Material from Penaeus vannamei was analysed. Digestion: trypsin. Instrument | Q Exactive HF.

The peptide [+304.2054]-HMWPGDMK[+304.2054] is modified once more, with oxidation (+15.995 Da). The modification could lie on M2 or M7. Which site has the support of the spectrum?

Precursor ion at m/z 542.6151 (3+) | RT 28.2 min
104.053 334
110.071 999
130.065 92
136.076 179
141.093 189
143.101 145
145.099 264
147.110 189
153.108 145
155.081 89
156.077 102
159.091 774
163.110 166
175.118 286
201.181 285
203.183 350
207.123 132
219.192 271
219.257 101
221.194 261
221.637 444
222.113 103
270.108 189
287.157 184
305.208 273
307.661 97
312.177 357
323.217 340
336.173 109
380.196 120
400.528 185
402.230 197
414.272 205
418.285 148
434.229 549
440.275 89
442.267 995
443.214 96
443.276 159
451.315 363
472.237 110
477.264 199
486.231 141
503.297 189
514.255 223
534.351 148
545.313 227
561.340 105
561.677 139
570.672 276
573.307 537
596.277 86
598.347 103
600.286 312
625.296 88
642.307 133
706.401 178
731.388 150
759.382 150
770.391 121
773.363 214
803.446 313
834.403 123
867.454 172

There is a fit between b2++ at 287.157, y5++ at 434.229 and b2 at 573.307 and M7, and none between b2++ at 287.157, y5++ at 434.229 and b2 at 573.307 and M2. The modification is on M7: [+304.2054]-HMWPGDM[+15.9949]K[+304.2054].

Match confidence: 98%
Fragment annotation: 110.071 is Imm-H, 442.267 is b1, 159.091 is Imm-W, 434.229 is y5++, 573.307 is b2, 221.637 is b1++, 451.315 is y1, 104.053 is Imm-M, 803.446 is y5-CH4SO, 305.208 is whole tag, 545.313 is a2, 414.272 is a1, 402.230 is y5-CH4SO++, 270.108 is internal PGD, 287.157 is b2++, 706.401 is y4-CH4SO, 867.454 is y5, 759.382 is b3, 731.388 is a3, 534.351 is y2-CH4SO, 770.391 is y4, 380.196 is b3++, 598.347 is y2, 155.081 is internal PG